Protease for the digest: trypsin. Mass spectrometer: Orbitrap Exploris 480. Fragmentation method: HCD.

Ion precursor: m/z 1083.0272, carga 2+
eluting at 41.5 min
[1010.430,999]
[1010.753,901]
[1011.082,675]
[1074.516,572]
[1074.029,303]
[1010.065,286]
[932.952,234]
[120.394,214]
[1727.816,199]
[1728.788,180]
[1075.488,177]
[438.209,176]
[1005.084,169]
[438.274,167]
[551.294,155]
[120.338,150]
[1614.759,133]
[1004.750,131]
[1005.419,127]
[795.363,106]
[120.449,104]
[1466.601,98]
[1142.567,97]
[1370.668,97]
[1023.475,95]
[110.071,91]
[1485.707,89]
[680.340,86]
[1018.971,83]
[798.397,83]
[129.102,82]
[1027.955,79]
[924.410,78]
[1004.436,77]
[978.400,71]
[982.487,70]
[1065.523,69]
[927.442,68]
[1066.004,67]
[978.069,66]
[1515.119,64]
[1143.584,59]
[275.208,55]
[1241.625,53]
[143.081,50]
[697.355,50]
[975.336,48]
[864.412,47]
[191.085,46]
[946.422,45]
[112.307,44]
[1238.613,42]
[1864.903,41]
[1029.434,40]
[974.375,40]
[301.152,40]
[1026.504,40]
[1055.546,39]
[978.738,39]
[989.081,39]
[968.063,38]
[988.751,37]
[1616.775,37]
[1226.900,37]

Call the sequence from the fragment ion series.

With a charge of 2+, the precursor at m/z 1083.0272 amounts to 2164.040 Da as a neutral molecule.

Starting from water plus a proton (19.018), the y series reads from the C-terminus:
y2 275.208: +256.190 = perhaps K + K
y3 438.274: +163.066 = Y
y 697.355: +259.081 = perhaps C(+57.02) + V, or M + Q (order unknown)
y 798.397: +101.042 = T
y 927.442: +129.045 = E
y 1055.546: +128.104 = K
y 1142.567: +87.021 = S
y 1241.625: +99.058 = V
y 1370.668: +129.043 = E
y 1485.707: +115.039 = D
y 1614.759: +129.052 = E
y 1864.903: +250.144 = perhaps H + L/I (order unknown)
Step from the last y ion to MH+: 300.14 = a gap, not read here

b series, N-terminal residue first, counted from a proton (1.007):
b 301.152: +300.145 = a gap, not read here
b 438.209: +137.057 = H
b 551.294: +113.085 = L/I
b 680.340: +129.046 = E
b 795.363: +115.023 = D
b 924.410: +129.047 = E
b 1023.475: +99.065 = V
b 1238.613: +215.138 = perhaps K + S (order unknown)

Together the steps give {300.145}HLEDEVSKET{259.081}Y{256.190}, with each open stretch written as its mass. Read L as L or I.

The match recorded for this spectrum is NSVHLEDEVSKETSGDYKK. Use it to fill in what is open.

- NSV: calculated 300.143, observed 300.145
- SGD: calculated 259.080, observed 259.081
- KK: calculated 256.190, observed 256.190
Whole peptide: calculated 2164.028 Da, measured 2164.040.

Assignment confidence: 99%
Assigned peaks: 110.071 (Imm-H), 129.102 (y1-H2O), 275.208 (y2), 301.152 (b3), 438.209 (b4), 438.274 (y3), 551.294 (b5), 680.340 (b6), 697.355 (y6), 795.363 (b7), 798.397 (y7), 864.412 (y15^2), 924.410 (b8), 927.442 (y8), 932.952 (y16^2), 982.487 (y17^2), 1023.475 (b9), 1055.546 (y9), 1074.029 (parent-H2O^2), 1074.516 (parent-NH3^2), 1142.567 (y10), 1238.613 (b11), 1241.625 (y11), 1370.668 (y12), 1485.707 (y13), 1614.759 (y14), 1727.816 (y15), 1864.903 (y16)